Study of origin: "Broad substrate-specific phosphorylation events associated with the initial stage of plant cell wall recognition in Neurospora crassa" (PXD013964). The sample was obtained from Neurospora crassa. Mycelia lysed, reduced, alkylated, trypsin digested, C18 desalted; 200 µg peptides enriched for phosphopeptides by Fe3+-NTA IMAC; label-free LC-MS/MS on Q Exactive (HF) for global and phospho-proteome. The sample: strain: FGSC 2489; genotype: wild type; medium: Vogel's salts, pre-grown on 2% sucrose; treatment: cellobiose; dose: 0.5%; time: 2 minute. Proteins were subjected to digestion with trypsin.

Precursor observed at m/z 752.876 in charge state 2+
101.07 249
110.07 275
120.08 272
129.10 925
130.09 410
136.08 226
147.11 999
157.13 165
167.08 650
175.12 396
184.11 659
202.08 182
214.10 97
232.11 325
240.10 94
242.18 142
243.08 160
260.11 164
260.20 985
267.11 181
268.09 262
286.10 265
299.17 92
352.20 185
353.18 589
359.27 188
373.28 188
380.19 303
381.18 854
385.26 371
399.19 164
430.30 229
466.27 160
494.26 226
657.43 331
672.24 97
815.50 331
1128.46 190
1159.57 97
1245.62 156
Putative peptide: QMSNNDGTGGLAVIK
Certainty: confident, 99%
Calculated mass: 1503.7351 Da | Explained intensity: 45% | Backbone bonds with an ion: 7 of 14 | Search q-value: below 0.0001 | Measured neutral mass: 1503.737 Da
Fragment ions: 101.07 is a1 | 129.10 is y1-H2O | 130.09 is y1-NH3 | 147.11 is y1 | 232.11 is a2 | 242.18 is y2-H2O | 243.08 is b2-NH3 | 260.11 is b2 | 260.20 is y2 | 299.17 is int GGLA | 359.27 is y3 | 430.30 is y4 | 657.43 is y7 | 672.24 is b6-H2O | 815.50 is y9 | 1128.46 is b12-H2O